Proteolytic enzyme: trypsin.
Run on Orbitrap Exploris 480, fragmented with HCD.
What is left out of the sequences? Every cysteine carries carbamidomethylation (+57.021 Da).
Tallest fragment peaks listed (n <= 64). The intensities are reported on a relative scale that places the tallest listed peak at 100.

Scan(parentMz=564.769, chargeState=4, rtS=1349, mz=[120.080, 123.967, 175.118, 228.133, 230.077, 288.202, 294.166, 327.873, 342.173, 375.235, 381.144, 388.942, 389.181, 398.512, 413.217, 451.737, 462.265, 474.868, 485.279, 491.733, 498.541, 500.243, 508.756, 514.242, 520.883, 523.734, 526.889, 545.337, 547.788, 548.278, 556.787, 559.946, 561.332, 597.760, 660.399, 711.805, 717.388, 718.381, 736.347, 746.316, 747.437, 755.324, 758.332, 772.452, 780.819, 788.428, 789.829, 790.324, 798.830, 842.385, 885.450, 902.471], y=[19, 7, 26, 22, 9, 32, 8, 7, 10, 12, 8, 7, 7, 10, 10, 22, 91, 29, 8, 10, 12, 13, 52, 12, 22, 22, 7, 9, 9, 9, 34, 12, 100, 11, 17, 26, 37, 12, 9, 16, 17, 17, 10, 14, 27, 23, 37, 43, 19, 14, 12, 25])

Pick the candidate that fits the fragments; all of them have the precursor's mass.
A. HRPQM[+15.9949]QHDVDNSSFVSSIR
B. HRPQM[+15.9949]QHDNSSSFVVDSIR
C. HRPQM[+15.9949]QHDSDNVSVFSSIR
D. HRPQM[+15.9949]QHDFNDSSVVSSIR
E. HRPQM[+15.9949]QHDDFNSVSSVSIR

Pick D, HRPQM[+15.9949]QHDFNDSSVVSSIR.

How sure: secure, 99%
Marked peaks:
120.080 immonium F
175.118 y1
230.077 int(ND)
288.202 y2
294.166 b2
375.235 y3
389.181 b6-NH3^2
398.512 b9^3
462.265 y4
474.868 b11^3
523.734 b8^2
561.332 y5
660.399 y6
711.805 b11^2
746.316 b12-H2O^2
747.437 y7
755.324 b12^2
789.829 b13-H2O^2
790.324 b13-NH3^2
798.830 b13^2